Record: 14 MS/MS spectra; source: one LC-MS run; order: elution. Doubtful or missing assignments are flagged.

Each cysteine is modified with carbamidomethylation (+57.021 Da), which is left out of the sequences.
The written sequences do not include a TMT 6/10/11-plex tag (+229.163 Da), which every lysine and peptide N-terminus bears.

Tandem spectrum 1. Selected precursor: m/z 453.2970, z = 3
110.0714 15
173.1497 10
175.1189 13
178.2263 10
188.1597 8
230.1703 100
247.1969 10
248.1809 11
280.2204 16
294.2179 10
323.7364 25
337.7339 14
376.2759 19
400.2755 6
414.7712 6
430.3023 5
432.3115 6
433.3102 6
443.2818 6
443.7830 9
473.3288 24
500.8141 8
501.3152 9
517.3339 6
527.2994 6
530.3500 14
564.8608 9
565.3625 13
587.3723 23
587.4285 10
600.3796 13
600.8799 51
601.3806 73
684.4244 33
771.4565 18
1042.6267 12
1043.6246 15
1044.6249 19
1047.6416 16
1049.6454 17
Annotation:
- intact tag, 230.1703
- b1^2+, 294.2179
- b2^2+, 337.7339
- y1, 376.2759
- b4^2+, 414.7712
- b5^2+, 443.2818
- y2, 473.3288
- y3, 530.3500
- y4, 587.3723
- b1, 587.4285
- y5, 684.4244
- y6, 771.4565
Top hit: KSPGGPK, confident
Chemical formula: C53[13C]12H111N12[15N]3O15

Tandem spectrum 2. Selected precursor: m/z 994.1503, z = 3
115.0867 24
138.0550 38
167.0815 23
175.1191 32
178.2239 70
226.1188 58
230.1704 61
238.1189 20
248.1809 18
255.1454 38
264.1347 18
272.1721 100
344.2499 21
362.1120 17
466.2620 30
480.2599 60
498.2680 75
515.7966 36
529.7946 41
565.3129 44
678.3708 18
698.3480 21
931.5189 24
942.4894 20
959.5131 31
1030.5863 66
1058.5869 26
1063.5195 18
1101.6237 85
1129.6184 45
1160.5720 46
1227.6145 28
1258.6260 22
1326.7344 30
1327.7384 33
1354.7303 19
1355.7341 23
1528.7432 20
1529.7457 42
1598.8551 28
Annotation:
- y1, 175.1191
- internal-PQ, 226.1188
- intact tag, 230.1704
- y2-NH3, 255.1454
- y2, 272.1721
- internal-PPS[+79.9663], 362.1120
- b8^2+, 480.2599
- y4, 498.2680
- b9^2+, 529.7946
- b10^2+, 565.3129
- y6, 698.3480
- a8, 931.5189
- b8-NH3, 942.4894
- b8, 959.5131
- a9, 1030.5863
- b9, 1058.5869
- y10-H3PO4, 1063.5195
- a10, 1101.6237
- b10, 1129.6184
- y11-H3PO4, 1160.5720
- a12, 1326.7344
- a12 isotope, 1327.7384
- b12, 1354.7303
- b12 isotope, 1355.7341
- y15-H3PO4, 1528.7432
Top hit: RSPASSGSVAPQPSSPPS[+79.9663]PAQAEPEPR, likely; or RSPASSGSVAPQPSS[+79.9663]PPSPAQAEPEPR, unlikely
The peaks do not settle the modification site.

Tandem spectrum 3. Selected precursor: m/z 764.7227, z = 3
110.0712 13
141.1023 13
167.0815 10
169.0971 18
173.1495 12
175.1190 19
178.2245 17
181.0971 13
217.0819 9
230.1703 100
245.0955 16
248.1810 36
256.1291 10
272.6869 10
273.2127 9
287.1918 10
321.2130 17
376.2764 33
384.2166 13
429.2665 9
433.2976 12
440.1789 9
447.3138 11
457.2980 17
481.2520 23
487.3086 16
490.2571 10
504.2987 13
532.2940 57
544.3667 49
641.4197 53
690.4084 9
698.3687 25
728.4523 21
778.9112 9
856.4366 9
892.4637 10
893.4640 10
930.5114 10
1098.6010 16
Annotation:
- internal-PA-CO, 141.1023
- internal-PA, 169.0971
- intact tag, 230.1703
- internal-PAS, 256.1291
- y3^2+, 272.6869
- y4^2+, 321.2130
- y1, 376.2764
- y2, 447.3138
- a3, 504.2987
- b3, 532.2940
- y3, 544.3667
- y4, 641.4197
- b5-H3PO4, 698.3687
- y5, 728.4523
- y7, 930.5114
- y9, 1098.6010
Top hit: SSQPS[+79.9663]PTTVPASDSPPAK, probable
Chemical formula: C90[13C]8H161N22[15N]2O36P

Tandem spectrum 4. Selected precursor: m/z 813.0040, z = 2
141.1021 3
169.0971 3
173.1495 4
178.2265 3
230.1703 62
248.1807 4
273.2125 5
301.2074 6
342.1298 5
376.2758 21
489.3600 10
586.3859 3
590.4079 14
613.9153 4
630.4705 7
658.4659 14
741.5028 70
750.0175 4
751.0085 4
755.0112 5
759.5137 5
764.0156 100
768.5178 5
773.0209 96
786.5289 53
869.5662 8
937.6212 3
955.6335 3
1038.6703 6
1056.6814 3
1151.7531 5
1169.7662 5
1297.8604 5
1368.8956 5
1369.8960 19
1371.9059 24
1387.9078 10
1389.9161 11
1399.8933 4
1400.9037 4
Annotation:
- intact tag, 230.1703
- a1, 273.2125
- b1, 301.2074
- y1, 376.2758
- y2, 489.3600
- y3, 590.4079
- y7-H3PO4^2+, 613.9153
- a2, 630.4705
- b2, 658.4659
- b3-H3PO4, 741.5028
- precursor-H3PO4^2+, 764.0156
- y5-H2O, 768.5178
- y5, 786.5289
- y6-H3PO4, 869.5662
- b5-H3PO4, 937.6212
- b6-H3PO4, 1038.6703
- b7-H3PO4, 1151.7531
Top hit: AKT[+79.9663]PVTLK, confident
Chemical formula: C63[13C]12H133N13[15N]3O20P

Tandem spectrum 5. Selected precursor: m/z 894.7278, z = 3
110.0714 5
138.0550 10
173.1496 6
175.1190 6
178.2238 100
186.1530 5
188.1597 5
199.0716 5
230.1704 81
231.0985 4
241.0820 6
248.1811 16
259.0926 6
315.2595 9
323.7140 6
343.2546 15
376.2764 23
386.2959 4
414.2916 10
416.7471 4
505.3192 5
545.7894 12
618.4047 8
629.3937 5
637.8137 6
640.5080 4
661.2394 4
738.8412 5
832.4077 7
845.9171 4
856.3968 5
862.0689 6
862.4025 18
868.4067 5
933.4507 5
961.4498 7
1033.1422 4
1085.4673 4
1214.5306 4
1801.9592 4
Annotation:
- intact tag, 230.1704
- a1, 315.2595
- y4^2+, 323.7140
- b1, 343.2546
- y1, 376.2764
- a2, 386.2959
- b2, 414.2916
- y6^2+, 416.7471
- y8^2+, 545.7894
- y4-NH3, 629.3937
- y10-H3PO4^2+, 637.8137
- y12-H3PO4^2+, 738.8412
- b5, 832.4077
- precursor-H3PO4^3+, 862.0689
- a6, 933.4507
- b6, 961.4498
Top hit: IACEEEFSDS[+79.9663]DEEGEGGRK, probable; or IACEEEFS[+79.9663]DSDEEGEGGRK, unlikely
The peaks do not settle the modification site.
Chemical formula: C101[13C]8H171N26[15N]2O46PS

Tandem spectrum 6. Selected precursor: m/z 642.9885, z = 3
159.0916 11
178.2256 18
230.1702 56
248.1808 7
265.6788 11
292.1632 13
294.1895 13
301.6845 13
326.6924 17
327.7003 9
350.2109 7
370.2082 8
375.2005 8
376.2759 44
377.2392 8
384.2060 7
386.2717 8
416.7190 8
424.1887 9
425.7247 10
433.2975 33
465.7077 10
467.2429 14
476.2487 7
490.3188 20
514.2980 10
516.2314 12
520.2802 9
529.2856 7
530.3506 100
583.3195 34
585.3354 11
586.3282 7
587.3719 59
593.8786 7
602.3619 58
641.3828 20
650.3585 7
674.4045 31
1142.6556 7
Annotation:
- imm. W, 159.0916
- intact tag, 230.1702
- b3-H3PO4^2+, 292.1632
- y3^2+, 294.1895
- y1, 376.2759
- b1, 377.2392
- b5-H3PO4^2+, 384.2060
- b5-H2O^2+, 424.1887
- y2, 490.3188
- b2, 514.2980
- b3-H3PO4, 583.3195
- y3, 587.3719
- y4, 674.4045
Top hit: FHS[+79.9663]PSTTWSPNK, confident
Chemical formula: C79[13C]8H130N19[15N]2O26P

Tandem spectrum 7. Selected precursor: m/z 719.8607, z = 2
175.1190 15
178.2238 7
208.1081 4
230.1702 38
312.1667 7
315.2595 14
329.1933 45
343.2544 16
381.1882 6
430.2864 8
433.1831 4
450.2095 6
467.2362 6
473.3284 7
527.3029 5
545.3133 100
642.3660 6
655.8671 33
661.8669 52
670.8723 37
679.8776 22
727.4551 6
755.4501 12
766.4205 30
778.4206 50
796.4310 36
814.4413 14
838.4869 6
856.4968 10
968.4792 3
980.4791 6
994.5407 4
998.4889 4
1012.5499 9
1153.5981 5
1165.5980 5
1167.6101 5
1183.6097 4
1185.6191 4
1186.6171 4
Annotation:
- y1, 175.1190
- intact tag, 230.1702
- y3-NH3, 312.1667
- a1, 315.2595
- y3, 329.1933
- b1, 343.2544
- b2, 430.2864
- b3-H2O, 527.3029
- b3, 545.3133
- b4, 642.3660
- precursor-H3PO4^2+, 670.8723
- a5, 727.4551
- b5, 755.4501
- y8-H3PO4, 796.4310
- b6-H2O, 838.4869
- b6, 856.4968
- y10-H3PO4, 998.4889
- b8-H3PO4, 1012.5499
Top hit: ISDPLTSS[+79.9663]PGR, probable; or ISDPLTS[+79.9663]SPGR, unlikely
The peaks do not settle the modification site.
Chemical formula: C55[13C]4H101N15[15N]O23P

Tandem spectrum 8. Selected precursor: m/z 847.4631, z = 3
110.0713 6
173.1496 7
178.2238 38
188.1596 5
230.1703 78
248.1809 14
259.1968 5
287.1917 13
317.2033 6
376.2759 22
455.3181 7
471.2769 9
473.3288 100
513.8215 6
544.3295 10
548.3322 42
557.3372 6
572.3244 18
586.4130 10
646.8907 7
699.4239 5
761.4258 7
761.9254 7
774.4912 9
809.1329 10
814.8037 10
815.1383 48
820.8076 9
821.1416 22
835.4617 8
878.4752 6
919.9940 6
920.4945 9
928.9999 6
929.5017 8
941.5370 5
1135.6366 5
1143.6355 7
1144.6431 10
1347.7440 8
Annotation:
- intact tag, 230.1703
- a1, 259.1968
- b1, 287.1917
- y1, 376.2759
- y2-H2O, 455.3181
- b3, 471.2769
- y2, 473.3288
- b6^2+, 513.8215
- a4, 544.3295
- b7-H3PO4^2+, 548.3322
- b4, 572.3244
- y3, 586.4130
- b12-H3PO4^2+, 761.4258
- b12-H3PO4^2+ isotope, 761.9254
- y5, 774.4912
- precursor-H3PO4^3+, 814.8037
- b14-H3PO4^2+, 878.4752
- b15-H3PO4^2+, 928.9999
- b15-H3PO4^2+ isotope, 929.5017
- y11, 1347.7440
Top hit: GPSTPKS[+79.9663]PGASNFSTLPK, confident
Chemical formula: C102[13C]12H186N24[15N]3O35P

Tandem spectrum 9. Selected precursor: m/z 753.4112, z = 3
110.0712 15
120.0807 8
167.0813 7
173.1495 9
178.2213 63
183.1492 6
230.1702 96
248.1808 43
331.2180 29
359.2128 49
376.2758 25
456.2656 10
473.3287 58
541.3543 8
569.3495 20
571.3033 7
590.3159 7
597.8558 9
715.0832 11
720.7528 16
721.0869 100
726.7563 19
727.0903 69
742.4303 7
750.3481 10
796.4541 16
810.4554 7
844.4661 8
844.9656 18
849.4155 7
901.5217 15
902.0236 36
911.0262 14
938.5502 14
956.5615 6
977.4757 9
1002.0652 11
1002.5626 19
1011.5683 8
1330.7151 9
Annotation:
- intact tag, 230.1702
- a1, 331.2180
- b1, 359.2128
- y1, 376.2758
- b2, 456.2656
- y2, 473.3287
- a3, 541.3543
- b3, 569.3495
- precursor-H3PO4^3+, 720.7528
- y5-H3PO4, 742.4303
- y13-H3PO4^2+, 796.4541
- b14-H3PO4^2+, 844.4661
- y15-H3PO4^2+, 901.5217
- y7-H3PO4, 938.5502
Top hit: EPLPGLTREPVAES[+79.9663]PK, probable
Chemical formula: C92[13C]8H167N22[15N]2O32P

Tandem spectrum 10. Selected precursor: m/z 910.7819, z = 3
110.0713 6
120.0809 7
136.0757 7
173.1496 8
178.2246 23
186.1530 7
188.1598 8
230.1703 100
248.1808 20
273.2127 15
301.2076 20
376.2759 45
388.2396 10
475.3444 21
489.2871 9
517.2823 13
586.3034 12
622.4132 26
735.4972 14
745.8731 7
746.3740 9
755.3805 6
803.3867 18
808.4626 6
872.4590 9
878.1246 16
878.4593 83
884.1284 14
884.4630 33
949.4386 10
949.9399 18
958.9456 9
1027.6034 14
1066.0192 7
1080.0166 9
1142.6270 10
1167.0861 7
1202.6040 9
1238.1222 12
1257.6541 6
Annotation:
- imm. F, 120.0809
- imm. Y, 136.0757
- intact tag, 230.1703
- a1, 273.2127
- b1, 301.2076
- y1, 376.2759
- b2, 388.2396
- y2, 475.3444
- a3, 489.2871
- b3, 517.2823
- b4-H3PO4, 586.3034
- y3, 622.4132
- y4, 735.4972
- b10-H3PO4^2+, 745.8731
- b10-H3PO4^2+ isotope, 746.3740
- b11-H3PO4^2+, 803.3867
- precursor-H3PO4^3+, 878.1246
- b13-H3PO4^2+, 949.4386
- b13-H3PO4^2+ isotope, 949.9399
- y6, 1027.6034
- y7, 1142.6270
- y8, 1257.6541
Top hit: ASES[+79.9663]SSEEKDDYEIFVK, possible; or ASESS[+79.9663]SEEKDDYEIFVK, unlikely; or ASESSS[+79.9663]EEKDDYEIFVK, unlikely
The peaks do not settle the modification site.

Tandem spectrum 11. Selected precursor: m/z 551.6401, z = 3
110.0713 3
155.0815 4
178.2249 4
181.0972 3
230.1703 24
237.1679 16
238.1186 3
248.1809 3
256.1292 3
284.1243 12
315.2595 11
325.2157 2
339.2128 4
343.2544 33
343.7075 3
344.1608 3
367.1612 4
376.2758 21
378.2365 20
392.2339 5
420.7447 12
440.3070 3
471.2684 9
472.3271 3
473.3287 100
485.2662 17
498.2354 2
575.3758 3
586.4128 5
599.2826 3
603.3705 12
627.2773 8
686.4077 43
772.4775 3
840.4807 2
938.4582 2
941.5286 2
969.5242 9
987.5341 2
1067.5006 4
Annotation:
- internal-PG, 155.0815
- intact tag, 230.1703
- y2^2+, 237.1679
- internal-PGE, 284.1243
- a1, 315.2595
- b1, 343.2544
- y1, 376.2758
- b2, 440.3070
- y2, 473.3287
- a3, 575.3758
- y3, 586.4128
- b3, 603.3705
- b4-H3PO4, 686.4077
- y5, 772.4775
- b6-H3PO4, 840.4807
- b6, 938.4582
- b7-H3PO4, 969.5242
- b7, 1067.5006
Top hit: IPYT[+79.9663]PGEIPK, confident
Chemical formula: C69[13C]8H124N13[15N]2O22P

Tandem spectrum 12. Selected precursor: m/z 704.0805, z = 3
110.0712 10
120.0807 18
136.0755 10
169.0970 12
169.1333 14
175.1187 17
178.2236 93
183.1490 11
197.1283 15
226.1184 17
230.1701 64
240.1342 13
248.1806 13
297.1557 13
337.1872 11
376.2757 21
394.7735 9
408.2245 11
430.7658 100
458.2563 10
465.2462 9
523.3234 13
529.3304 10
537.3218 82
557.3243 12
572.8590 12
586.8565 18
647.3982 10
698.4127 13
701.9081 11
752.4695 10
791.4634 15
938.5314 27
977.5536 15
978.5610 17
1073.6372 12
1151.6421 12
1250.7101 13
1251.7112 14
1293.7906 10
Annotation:
- imm. F, 120.0807
- y1, 175.1187
- intact tag, 230.1701
- b4^2+, 430.7658
- b6^2+, 537.3218
- b7^2+, 586.8565
- b9-H2O^2+, 701.9081
- y7, 791.4634
- y8, 938.5314
- b6, 1073.6372
- y10, 1151.6421
- y11, 1250.7101
- y11 isotope, 1251.7112
Top hit: KGTDVNVFTTILTSR, probable
Chemical formula: C88[13C]8H162N22[15N]2O28

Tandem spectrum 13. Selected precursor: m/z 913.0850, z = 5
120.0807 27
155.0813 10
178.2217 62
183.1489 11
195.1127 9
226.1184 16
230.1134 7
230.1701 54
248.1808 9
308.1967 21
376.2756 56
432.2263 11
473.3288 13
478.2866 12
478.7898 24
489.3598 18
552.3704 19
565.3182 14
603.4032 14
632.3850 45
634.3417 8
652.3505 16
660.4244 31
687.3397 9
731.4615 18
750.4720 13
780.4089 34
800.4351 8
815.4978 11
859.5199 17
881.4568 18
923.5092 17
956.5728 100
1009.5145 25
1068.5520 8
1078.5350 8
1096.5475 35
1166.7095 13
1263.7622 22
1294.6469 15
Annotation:
- imm. F, 120.0807
- internal-PG, 155.0813
- internal-PP, 195.1127
- internal-PGA, 226.1184
- internal-QT, 230.1134
- intact tag, 230.1701
- internal-PPL, 308.1967
- y1, 376.2756
- b2, 478.2866
- y8^2+, 478.7898
- y2, 489.3598
- internal-PPK, 552.3704
- b3, 565.3182
- y3, 603.4032
- y11^2+, 632.3850
- b4-H2O, 634.3417
- b4, 652.3505
- y4, 660.4244
- y5, 731.4615
- internal-PTPPK, 750.4720
- b5, 780.4089
- y7, 859.5199
- b6, 881.4568
- b13^2+, 923.5092
- y8, 956.5728
- b7, 1009.5145
- a8, 1068.5520
- b8-H2O, 1078.5350
- b8, 1096.5475
- y10, 1166.7095
- y11, 1263.7622
- b10, 1294.6469
Top hit: FTSSQTQSPTPPKPPS[+79.9663]PSFELGLSNFPPLPGAAGNLK, likely; or FTSSQTQSPTPPKPPSPS[+79.9663]FELGLSNFPPLPGAAGNLK, unlikely; or FTSSQTQSPTPPKPPSPSFELGLS[+79.9663]NFPPLPGAAGNLK, unlikely
The peaks do not settle the modification site.

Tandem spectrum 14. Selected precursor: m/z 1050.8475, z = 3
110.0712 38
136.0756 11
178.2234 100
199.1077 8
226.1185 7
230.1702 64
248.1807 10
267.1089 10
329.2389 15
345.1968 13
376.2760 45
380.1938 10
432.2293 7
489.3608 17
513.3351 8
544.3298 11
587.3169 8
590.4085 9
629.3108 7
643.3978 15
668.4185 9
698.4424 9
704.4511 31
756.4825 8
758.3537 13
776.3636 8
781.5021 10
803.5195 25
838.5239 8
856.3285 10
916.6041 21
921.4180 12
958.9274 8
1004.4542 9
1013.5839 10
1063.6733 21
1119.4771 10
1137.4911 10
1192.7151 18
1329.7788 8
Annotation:
- imm. H, 110.0712
- imm. Y, 136.0756
- intact tag, 230.1702
- internal-HE, 267.1089
- b1, 345.1968
- y1, 376.2760
- internal-LHE, 380.1938
- b2, 432.2293
- y2, 489.3608
- y3, 590.4085
- b4-H3PO4, 629.3108
- y4, 704.4511
- b5-H3PO4, 758.3537
- y5, 803.5195
- b5, 856.3285
- y6, 916.6041
- b6-H3PO4, 921.4180
- y7, 1063.6733
- b8-H3PO4, 1137.4911
- y8, 1192.7151
- y9, 1329.7788
Top hit: DSS[+79.9663]QEYTDSTGIDLHEFLVNTLK, probable
Chemical formula: C129[13C]8H215N30[15N]2O50P

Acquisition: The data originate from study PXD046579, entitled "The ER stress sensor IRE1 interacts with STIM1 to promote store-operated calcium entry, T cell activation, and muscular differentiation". The sample derives from Mus musculus. Phosphoproteomic comparison of IRE1 knockout mouse embryonic fibroblasts with knockout cells re-expressing HA-tagged IRE1, grown in 25 mM glucose medium. Biological replicates of both genotypes were TMT-labelled, pooled and analysed in a single multiplexed run after phosphopeptide enrichment. Experimental condition: strain: mouse embryonic fibroblasts; material: cells; medium: 25 mM glucose medium; extract: Fe-NTA phosphopeptide enrichment; mixed genotypes: IRE1 knockout and IRE1 knockout with IRE1-HA re-expression. The sample was digested using trypsin. MS2 spectra: HCD, acquired on Orbitrap Fusion Lumos.